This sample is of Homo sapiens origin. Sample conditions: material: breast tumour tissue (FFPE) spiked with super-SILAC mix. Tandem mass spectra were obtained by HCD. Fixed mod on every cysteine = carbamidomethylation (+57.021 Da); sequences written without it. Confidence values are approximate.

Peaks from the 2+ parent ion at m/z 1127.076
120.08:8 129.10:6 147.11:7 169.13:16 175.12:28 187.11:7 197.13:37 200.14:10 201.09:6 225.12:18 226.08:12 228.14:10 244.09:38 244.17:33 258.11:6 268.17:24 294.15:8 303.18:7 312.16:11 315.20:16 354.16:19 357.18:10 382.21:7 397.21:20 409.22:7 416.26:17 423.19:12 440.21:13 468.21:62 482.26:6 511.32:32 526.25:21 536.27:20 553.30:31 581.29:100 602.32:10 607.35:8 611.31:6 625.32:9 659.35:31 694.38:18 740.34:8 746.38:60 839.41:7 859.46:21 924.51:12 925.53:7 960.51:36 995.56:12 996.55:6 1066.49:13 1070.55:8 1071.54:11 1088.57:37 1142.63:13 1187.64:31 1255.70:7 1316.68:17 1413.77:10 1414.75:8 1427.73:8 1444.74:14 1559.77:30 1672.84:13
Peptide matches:
1. (pyro)-QIENIIDQEVQTLSGGELQR	0.99
Mods: cyclisation to pyroglutamate on the N-terminus | Formula: C95H157N27O36 | Explained intensity: 68% | Backbone bonds with an ion: 18 of 19 | Order taken from the database: G16-E17
Matched peaks: 175.12 is y(1); 303.18 is y(2); 416.26 is y(3); 602.32 is y(5); 659.35 is y(6); 746.38 is y(7); 859.46 is y(8); 960.51 is y(9); 1088.57 is y(10); 1187.64 is y(11); 1316.68 is y(12); 1444.74 is y(13); 1559.77 is y(14); 1672.84 is y(15); 1071.54 is y(19)^2; 225.12 is b(2); 354.16 is b(3); 468.21 is b(4); 581.29 is b(5); 694.38 is b(6); 1066.49 is b(9); 1070.55 is y(10)-H2O; 536.27 is y(10)-NH3^2; 197.13 is a(2); 440.21 is a(4); 553.30 is a(5); 200.14 is internal NI-CO; 226.08 is internal EN-H2O; 228.14 is internal NI; 244.09 is internal EN; 258.11 is internal QE; 357.18 is internal IEN